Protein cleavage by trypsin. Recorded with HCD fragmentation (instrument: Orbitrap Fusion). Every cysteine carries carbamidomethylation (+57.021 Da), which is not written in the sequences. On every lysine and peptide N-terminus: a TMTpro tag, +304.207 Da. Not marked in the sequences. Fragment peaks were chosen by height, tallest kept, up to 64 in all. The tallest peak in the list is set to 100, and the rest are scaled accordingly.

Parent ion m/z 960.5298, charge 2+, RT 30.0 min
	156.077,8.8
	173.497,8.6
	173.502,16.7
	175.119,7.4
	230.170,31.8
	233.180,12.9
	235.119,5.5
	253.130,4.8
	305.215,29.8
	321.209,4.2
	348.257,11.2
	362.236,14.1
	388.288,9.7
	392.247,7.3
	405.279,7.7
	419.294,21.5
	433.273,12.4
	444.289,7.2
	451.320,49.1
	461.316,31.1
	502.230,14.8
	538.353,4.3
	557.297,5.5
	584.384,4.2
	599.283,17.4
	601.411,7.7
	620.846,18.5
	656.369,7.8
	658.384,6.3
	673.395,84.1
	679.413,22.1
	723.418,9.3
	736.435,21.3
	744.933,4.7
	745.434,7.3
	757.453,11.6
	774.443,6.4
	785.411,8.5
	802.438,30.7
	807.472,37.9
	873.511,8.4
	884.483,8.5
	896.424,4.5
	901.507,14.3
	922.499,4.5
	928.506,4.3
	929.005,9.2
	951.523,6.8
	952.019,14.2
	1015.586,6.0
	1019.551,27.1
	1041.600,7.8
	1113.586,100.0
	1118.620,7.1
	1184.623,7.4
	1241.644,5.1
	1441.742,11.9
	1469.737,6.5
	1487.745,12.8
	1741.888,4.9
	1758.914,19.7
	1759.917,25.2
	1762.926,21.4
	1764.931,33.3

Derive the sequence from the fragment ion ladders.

A precursor at m/z 960.5298 with charge 2+ means a neutral mass of 1919.045 Da.

For the y series, read from the C-terminus and start from water plus a proton (19.018):
y1 451.320: +432.302 = K(+304.21)
y3 679.413: +228.093 = a gap that fits D + L/I, or E + V, or M + P, or N + N (order open)
y4 736.435: +57.022 = G
y5 807.472: +71.037 = A
y6 922.499: +115.027 = D
y7 1019.551: +97.052 = P
y8 1118.620: +99.069 = V
How far from the last y ion to MH+? 801.43 = a gap (residues unknown)

b series | from N-terminus | start H+ (1.007):
b1 461.316: +460.309 = R with the terminal +304.21
b3 673.395: +212.079 = a gap that fits D + P (order open)
b4 802.438: +129.043 = E
b5 901.507: +99.069 = V
b7 1113.586: +212.079 = a gap that fits D + P (order open)
b8 1184.623: +71.037 = A
b9 1241.644: +57.021 = G
b11 1469.737: +228.093 = a gap that fits D + L/I, or E + V, or M + P, or N + N (order open)
From the last b ion up to MH+ less water: 432.30 = K(+304.21)

From these steps alone: R[212.079 Da]EVPDAG[228.093 Da]K.

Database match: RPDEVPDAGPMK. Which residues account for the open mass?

PD weighs 212.080, for the gap of 212.079.
PM weighs 228.093, for the gap of 228.093.
The peptide's calculated mass is 1919.043 Da.

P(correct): 99%
Ion assignments: 451.32 (y_1) | 679.41 (y_3) | 736.44 (y_4) | 807.47 (y_5) | 922.50 (y_6) | 1019.55 (y_7) | 1118.62 (y_8) | 461.32 (b_1) | 673.40 (b_3) | 802.44 (b_4) | 901.51 (b_5) | 1113.59 (b_7) | 557.30 (b_7^2+) | 1184.62 (b_8) | 1241.64 (b_9) | 1469.74 (b_11) | 1441.74 (y_11-18) | 656.37 (b_3-17) | 785.41 (b_4-17) | 884.48 (b_5-17) | 774.44 (a_4) | 873.51 (a_5) | 951.52 (precursor-18^2+) | 952.02 (precursor-17^2+) | 305.22 (intact tag)